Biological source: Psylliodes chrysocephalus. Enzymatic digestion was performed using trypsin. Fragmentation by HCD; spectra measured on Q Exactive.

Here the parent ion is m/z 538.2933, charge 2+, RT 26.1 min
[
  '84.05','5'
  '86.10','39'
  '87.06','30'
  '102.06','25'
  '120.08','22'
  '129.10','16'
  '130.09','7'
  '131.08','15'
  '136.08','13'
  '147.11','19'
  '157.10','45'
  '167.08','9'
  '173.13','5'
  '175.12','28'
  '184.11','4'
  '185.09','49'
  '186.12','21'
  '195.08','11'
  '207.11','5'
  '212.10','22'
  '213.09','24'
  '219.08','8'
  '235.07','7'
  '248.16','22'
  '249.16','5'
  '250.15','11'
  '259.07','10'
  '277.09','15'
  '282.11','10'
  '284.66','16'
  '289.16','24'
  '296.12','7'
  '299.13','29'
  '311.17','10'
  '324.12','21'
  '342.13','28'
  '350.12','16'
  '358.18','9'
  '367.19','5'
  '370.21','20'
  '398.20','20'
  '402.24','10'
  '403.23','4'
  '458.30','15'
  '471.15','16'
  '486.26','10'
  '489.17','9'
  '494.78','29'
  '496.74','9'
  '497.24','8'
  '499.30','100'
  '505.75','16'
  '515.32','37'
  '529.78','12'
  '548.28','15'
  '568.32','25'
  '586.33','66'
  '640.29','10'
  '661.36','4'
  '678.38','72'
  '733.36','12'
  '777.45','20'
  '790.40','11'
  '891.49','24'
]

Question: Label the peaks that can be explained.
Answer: y1 at 147.11, y2 at 248.16, y4 at 458.30, y5 at 515.32, y6 at 678.38, y7 at 777.45, y8 at 891.49, y9^2+ at 494.78, b2 at 185.09, b3 at 299.13, b4 at 398.20, y1-H2O at 129.10, y1-NH3 at 130.09, y5-H2O^2+ at 249.16, y9-NH3^2+ at 486.26, b2-H2O at 167.08, b3-NH3 at 282.11, a2 at 157.10, a4 at 370.21, precursor-NH3^2+ at 529.78, internal-PNV at 311.17, imm(L/I) at 86.10, imm(N) at 87.06, imm(Y) at 136.08

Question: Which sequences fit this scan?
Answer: SPNVYGPLTK (almost certain, 99%)

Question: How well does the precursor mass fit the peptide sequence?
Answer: Calculated m/z: 538.2928; error: +1.0 ppm.

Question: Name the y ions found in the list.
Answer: y1, y2, y4, y5, y6, y7, y8 and y9.